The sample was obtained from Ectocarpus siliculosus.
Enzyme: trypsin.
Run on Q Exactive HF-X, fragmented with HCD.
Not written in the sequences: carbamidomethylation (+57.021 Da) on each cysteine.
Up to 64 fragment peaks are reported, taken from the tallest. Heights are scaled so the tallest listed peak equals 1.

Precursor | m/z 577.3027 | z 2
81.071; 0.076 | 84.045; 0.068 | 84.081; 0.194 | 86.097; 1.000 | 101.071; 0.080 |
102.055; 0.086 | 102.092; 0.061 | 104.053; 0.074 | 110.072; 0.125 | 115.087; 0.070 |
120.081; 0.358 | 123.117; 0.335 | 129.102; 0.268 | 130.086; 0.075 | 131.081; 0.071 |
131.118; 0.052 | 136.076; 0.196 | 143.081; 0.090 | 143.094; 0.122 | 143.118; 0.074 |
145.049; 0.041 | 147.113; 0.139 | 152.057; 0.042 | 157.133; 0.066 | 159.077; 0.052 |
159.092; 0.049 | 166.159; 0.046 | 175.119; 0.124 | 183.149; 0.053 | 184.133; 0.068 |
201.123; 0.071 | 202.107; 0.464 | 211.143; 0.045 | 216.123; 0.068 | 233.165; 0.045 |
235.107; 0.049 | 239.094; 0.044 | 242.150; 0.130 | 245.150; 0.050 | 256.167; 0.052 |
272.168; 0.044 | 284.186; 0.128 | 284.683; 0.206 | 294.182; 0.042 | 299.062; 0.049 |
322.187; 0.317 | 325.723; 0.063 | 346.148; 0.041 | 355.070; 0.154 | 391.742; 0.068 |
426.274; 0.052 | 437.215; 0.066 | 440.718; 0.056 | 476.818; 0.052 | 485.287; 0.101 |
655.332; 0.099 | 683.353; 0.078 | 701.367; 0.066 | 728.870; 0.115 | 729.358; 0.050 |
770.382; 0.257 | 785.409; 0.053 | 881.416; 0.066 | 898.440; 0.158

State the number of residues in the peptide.
10 residues.

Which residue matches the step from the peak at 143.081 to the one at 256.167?
The gap amounts to 113.086; the matching residue is leucine or isoleucine (L/I) at residue mass 113.084.

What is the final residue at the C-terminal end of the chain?
Arginine, R.

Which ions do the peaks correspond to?
86.097	immonium L/I
120.081	immonium F
322.187	y2
770.382	y6
898.440	y7
175.119	y1
143.081	b2
101.071	immonium Q
683.353	y5
115.087	a2
84.045	immonium Q-NH3
437.215	y3
881.416	y7-NH3
440.718	y7-H2O++
256.167	b3

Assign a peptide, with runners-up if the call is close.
{"AAIQSFVDFR": 0.99}

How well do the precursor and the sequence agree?
Against the calculated m/z of 577.3037, the error is -1.7 ppm.